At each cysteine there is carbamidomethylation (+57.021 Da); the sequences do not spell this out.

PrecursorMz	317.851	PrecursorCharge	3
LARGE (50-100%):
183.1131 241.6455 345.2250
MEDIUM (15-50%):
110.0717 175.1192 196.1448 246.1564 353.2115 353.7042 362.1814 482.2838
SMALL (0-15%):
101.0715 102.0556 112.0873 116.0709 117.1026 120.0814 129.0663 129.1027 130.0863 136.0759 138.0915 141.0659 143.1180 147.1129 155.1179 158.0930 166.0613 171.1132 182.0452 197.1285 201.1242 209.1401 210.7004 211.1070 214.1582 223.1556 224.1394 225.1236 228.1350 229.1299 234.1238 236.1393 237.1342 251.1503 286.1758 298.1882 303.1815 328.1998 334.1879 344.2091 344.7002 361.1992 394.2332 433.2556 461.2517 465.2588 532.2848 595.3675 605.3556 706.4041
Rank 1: EVQLHVAR (firm)
Modified residues: none | Calculated mass: 950.5298 Da | Intensity explained: 52% | Bonds covered: 5 of 7 | Source protein: Iron-only hydrogenase,electron-transferring subunit HymA-like (CD630_34050, Q180Q3) | Location: 46-53
Identified fragments: imm(Q) = 101.0715; a1+ = 102.0556; imm(H) = 110.0717; imm(R-NH3) = 112.0873; VA-CO internal = 143.1180; y1-NH3+ = 158.0930; VA internal = 171.1132; y1+ = 175.1192; a2+ = 201.1242; HV-CO internal = 209.1401; b2-H2O+ = 211.1070; LH-CO internal = 223.1556; VQ internal = 228.1350; y2-NH3+ = 229.1299; HV internal = 237.1342; y4++ = 241.6455; y2+ = 246.1564; LH internal = 251.1503; y5++ = 298.1882; y3-NH3+ = 328.1998; y3+ = 345.2250; y4-NH3+ = 465.2588; y4+ = 482.2838; y5+ = 595.3675; y6-NH3+ = 706.4041

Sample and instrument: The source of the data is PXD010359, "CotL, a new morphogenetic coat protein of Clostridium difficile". Origin (species): Clostridioides difficile 630. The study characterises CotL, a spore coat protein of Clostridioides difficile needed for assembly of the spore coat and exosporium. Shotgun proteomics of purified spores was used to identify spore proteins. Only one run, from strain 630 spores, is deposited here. Sample conditions: strain: 630; material: spores; extract: total spore proteins, urea 8 M. Protease used: trypsin. Acquired on Q Exactive HF with HCD.